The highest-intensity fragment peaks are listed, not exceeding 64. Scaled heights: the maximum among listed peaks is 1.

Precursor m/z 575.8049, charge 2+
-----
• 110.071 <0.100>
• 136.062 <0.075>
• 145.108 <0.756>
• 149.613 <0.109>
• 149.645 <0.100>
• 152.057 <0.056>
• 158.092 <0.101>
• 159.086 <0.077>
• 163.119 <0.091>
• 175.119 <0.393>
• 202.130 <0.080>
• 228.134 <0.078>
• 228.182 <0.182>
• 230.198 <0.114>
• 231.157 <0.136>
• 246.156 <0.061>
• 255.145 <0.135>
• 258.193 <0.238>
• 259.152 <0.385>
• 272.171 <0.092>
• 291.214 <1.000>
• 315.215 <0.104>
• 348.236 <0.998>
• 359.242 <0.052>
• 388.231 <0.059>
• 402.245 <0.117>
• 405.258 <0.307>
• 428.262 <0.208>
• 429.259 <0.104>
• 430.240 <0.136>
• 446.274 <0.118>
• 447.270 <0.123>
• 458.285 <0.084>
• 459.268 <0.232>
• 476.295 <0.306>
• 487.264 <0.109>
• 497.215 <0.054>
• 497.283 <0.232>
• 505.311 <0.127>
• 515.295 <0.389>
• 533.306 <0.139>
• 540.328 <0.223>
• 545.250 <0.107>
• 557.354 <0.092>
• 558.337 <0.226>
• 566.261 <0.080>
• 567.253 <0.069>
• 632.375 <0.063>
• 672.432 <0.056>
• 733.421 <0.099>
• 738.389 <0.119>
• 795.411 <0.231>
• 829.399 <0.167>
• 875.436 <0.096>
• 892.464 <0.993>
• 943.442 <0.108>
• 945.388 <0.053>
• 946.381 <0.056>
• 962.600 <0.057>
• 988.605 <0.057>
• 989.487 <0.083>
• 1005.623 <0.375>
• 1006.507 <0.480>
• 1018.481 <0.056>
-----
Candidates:
1) [iTRAQ4plex]-NPGPSGPQPR (confidence 99%)
Modified residues: an iTRAQ 4-plex tag on the N-terminus; Intensity explained: 30%; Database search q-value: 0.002; Organism: Mus musculus; Observed mass: 1149.595 Da
Assigned peaks: y9 (892.464) | cleaved tag (145.108) | y1 (175.119) | b1 (259.152) | y4 (497.283) | y8 (795.411) | a1 (231.157) | y2-17 (255.145) | y7 (738.389) | y1-17 (158.092) | y9-17 (875.436) | y2 (272.171)

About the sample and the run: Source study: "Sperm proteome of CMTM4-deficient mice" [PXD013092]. The sample comes from Mus musculus. Experimental condition: material: sperm; itraq mix: Cmtm4 knockout and wild type. Digestion: trypsin. Acquisition instrument: Q Exactive.